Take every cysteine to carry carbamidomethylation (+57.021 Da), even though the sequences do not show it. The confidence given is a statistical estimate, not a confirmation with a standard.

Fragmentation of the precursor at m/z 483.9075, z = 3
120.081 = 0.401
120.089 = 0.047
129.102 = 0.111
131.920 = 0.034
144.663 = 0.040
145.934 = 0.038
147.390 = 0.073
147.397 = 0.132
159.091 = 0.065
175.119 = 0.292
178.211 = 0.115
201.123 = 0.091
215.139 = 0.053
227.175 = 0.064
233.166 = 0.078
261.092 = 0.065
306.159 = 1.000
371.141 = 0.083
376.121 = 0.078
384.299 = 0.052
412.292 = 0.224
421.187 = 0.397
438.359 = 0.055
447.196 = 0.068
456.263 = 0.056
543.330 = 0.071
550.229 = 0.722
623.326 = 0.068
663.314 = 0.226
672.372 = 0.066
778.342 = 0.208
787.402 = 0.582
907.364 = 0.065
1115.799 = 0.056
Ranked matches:
- KIGIMEDLEDMR (confidence 99%)
Molecular formula: C60H104N16O21S2; Share of listed intensity explained: 68%; Bonds covered: 8 of 11
Peak labels:
175.119,y1
261.092,int. ME
306.159,y2
384.299,a4
412.292,b4
421.187,y3
543.330,b5
550.229,y4
663.314,y5
672.372,b6
778.342,y6
787.402,b7

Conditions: The study covers Spodoptera frugiperda and Trichoplusia ni. Conditions of this sample: strain: High Five; material: cells; extract: tryptic peptides, high pH reversed-phase prefractionated; method: MaxQuant Andromeda peak list, HCD FTMS. Enzyme used for proteolysis: trypsin. Where isotope peaks gave a fragment's charge, it was converted to its singly charged m/z.